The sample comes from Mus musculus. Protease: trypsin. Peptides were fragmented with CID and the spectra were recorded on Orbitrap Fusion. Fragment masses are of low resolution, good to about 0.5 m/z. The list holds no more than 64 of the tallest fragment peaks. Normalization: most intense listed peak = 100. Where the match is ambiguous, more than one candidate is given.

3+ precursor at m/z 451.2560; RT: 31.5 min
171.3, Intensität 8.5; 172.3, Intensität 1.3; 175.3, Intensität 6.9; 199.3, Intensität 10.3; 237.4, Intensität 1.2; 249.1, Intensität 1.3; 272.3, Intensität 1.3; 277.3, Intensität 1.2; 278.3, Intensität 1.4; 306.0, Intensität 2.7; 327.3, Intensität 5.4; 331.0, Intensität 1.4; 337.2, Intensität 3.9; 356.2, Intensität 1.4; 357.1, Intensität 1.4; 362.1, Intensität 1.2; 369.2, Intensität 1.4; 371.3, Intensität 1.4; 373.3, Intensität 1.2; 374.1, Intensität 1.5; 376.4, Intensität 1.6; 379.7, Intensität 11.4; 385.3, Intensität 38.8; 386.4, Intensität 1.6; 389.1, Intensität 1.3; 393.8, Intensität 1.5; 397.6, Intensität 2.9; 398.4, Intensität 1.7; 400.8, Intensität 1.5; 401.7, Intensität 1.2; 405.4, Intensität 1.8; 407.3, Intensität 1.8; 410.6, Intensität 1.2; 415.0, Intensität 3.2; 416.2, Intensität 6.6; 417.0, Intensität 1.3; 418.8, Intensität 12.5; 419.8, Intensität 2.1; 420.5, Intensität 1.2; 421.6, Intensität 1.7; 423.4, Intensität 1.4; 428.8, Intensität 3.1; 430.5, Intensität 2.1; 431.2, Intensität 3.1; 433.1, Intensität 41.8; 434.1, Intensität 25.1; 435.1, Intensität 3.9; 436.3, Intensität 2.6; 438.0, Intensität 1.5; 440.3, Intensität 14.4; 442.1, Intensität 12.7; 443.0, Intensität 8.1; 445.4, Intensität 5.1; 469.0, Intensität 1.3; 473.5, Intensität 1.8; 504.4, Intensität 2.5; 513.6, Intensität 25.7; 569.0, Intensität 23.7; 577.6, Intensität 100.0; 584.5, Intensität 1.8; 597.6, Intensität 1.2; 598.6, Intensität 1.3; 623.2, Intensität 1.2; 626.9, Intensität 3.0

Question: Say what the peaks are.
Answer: 513.6 (y7^2+); 577.6 (y8^2+ +Q); 626.9 (y9^2+ +V); 199.3 (b2 +VV); 327.3 (b3 +Q); 440.3 (b8^2+); 171.3 (a2); 445.4 (precursor-H2O^3+)

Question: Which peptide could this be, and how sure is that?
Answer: VVQEQGTHPK[TMT6plex]
Certainty: secure, 99%
Competing matches: -

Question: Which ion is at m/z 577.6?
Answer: mz=577.6; ion=y8^2+; description=the last 8 residues (QEQGTHPK), charge 2+

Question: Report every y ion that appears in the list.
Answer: y7, y8 and y9.